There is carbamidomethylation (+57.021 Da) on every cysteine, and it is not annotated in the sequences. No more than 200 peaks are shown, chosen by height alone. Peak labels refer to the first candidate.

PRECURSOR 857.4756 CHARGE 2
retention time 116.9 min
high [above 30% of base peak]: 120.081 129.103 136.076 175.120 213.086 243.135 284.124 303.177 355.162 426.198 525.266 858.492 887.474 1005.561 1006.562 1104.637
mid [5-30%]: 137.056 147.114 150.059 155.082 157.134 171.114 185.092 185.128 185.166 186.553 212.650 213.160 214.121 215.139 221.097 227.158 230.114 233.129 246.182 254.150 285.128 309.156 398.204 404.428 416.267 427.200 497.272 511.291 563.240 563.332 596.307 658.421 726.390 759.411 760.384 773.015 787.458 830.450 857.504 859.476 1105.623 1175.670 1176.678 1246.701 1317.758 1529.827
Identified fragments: 147.11 y1+ | 246.18 y2+ | 658.42 y6+ | 787.46 y7+ | 1005.56 y9+ | 1104.64 y10+ | 1175.67 y11+ | 1246.70 y12+ | 1317.76 y13+ | 1529.83 y15+ | 185.13 b2+ | 129.10 y1-H2O+ | 157.13 a2+ | 214.12 internal-AAA | 284.12 internal-APD | 355.16 internal-APDA | 426.20 internal-PDAAA | 525.27 internal-PDAAAV | 120.08 F immonium | 285.13 internal-APD 13C | 427.20 internal-PDAAA 13C | 1006.56 y9+ 13C | 1176.68 y11+ 13C
Sequence: IAPDAAAVFAEADLIVK
How sure: very strong, 99%
Modifications: none
Calculated mass: 1712.9349 Da
Intensity explained: 54%
Bonds covered: 10 of 16
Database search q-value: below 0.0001
From protein: Alanine dehydrogenase (Pden_1729, A1B2T2)
Location: 57-73
Order taken from the database: I1-A2, P3-D4, F9-A10, A12-I15

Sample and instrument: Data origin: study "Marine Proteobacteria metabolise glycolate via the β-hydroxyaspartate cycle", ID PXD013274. The sample analysed here came from Paracoccus denitrificans PD1222. Conditions of this sample: strain: PD1222; material: cells; time: mid-exponential phase; extract: SDS lysate, tryptic peptides (SP3). Proteolysis was carried out with trypsin. Spectra from Q Exactive.